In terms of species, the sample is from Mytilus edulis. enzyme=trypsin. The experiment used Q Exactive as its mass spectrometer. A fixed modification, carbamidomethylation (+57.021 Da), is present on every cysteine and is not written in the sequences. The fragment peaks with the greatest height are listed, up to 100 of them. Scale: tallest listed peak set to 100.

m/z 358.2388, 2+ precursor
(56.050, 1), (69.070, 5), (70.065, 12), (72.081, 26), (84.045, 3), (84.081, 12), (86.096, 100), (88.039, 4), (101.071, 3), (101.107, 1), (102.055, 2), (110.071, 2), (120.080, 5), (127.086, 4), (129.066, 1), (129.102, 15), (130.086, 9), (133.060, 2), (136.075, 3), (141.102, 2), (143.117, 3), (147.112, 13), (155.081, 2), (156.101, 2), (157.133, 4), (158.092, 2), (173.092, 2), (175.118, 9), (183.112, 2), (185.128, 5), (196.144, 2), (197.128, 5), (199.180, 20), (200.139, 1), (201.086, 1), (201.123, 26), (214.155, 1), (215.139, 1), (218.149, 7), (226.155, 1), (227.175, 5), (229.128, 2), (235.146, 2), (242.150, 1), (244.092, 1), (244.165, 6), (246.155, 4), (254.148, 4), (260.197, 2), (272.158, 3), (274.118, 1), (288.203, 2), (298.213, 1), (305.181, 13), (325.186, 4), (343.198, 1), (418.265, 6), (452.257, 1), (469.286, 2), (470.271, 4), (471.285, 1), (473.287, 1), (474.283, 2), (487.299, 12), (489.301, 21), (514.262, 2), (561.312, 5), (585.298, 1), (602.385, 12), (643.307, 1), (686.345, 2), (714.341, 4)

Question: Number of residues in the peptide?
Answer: 7 residues.

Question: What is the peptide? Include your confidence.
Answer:
* ILALSAK - 0.98

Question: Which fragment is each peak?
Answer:
84.08: immonium K-NH3
86.10: immonium L/I
101.11: immonium K
129.10: y1-H2O+
130.09: y1-NH3+
147.11: y1+
157.13: internal-LA-CO
185.13: internal-LA
199.18: a2+
200.14: y2-H2O+
201.12: y2-NH3+
218.15: y2+
227.18: b2+
254.15: internal-ALS-H2O
272.16: internal-ALS
298.21: b3+
305.18: y3+
343.20: internal-ALSA
418.27: y4+
489.30: y5+
602.39: y6+

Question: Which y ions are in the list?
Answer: y1, y2, y3, y4, y5 and y6.

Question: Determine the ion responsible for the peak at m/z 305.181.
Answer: You are looking at y3+ at m/z 305.181, which corresponds to the last 3 residues (SAK), charge 1+.

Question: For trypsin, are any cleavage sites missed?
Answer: No site was missed.

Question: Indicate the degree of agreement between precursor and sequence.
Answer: Error -1.3 ppm vs. calculated m/z 358.2393.